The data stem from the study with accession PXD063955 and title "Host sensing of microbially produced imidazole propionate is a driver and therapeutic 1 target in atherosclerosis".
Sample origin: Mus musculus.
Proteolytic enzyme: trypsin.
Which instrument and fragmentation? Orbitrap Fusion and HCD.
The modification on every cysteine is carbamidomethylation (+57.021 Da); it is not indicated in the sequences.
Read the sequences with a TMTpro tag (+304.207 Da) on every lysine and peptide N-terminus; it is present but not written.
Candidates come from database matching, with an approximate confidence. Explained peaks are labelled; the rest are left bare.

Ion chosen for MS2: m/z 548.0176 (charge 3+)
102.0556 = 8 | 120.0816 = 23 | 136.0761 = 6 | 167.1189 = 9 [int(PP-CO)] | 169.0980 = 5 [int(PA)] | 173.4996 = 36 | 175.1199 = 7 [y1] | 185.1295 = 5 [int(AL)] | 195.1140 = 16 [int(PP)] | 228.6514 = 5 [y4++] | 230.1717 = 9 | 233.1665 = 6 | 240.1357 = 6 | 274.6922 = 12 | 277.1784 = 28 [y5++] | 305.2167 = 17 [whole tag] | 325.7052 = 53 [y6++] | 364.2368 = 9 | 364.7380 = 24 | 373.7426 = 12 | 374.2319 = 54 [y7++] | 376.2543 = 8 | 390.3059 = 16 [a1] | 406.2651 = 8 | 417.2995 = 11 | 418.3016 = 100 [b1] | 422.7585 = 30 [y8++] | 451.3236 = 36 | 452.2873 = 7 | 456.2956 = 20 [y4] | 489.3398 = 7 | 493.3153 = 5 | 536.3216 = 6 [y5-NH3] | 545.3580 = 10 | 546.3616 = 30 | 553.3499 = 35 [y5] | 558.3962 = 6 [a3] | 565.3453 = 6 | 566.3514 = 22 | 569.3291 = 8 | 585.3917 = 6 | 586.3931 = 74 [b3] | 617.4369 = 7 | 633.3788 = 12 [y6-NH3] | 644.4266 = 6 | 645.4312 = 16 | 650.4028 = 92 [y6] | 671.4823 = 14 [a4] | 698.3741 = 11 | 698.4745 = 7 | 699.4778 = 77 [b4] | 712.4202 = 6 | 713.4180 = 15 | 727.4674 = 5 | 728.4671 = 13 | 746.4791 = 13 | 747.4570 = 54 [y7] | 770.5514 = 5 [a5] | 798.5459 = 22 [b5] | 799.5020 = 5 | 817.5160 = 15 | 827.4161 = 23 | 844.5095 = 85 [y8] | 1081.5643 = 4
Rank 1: LPALVPPPPPALR (confidence 99%)
PTMs: only the fixed ones
Precursor error: +0.4 ppm
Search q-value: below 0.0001
Protein match: Unconventional myosin-XVIIIa (Myo18a, Q9JMH9)
Location: 207-219
Protein's organism: Mus musculus